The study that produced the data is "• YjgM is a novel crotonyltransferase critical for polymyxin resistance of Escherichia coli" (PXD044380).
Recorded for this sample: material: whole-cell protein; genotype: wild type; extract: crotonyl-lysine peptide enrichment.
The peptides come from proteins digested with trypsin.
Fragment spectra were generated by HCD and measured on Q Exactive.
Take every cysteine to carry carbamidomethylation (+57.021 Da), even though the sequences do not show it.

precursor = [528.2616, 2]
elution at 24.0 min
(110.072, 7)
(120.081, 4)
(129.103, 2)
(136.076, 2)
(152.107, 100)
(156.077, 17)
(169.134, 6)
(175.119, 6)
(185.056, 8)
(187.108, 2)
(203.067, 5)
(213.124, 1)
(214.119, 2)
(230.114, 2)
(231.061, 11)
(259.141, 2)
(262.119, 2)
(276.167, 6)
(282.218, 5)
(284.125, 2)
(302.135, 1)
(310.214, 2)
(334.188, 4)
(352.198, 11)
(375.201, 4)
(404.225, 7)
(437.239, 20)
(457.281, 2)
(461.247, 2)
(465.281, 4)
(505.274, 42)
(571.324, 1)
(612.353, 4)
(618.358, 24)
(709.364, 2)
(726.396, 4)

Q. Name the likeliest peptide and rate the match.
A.
  DDVNFLK(+68.03)H: good, 90%

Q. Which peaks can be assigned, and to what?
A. 156.077 [y_1] | 352.198 [y_2] | 465.281 [y_3] | 612.353 [y_4] | 726.396 [y_5] | 231.061 [b_2] | 334.188 [y_2-H2O] | 709.364 [y_5-NH3] | 203.067 [a_2] | 302.135 [a_3] | 375.201 [internal-NFL] | 457.281 [internal-FLK(+68.03)] | 571.324 [internal-NFLK(+68.03)] | 110.072 [imm(H)] | 120.081 [imm(F)]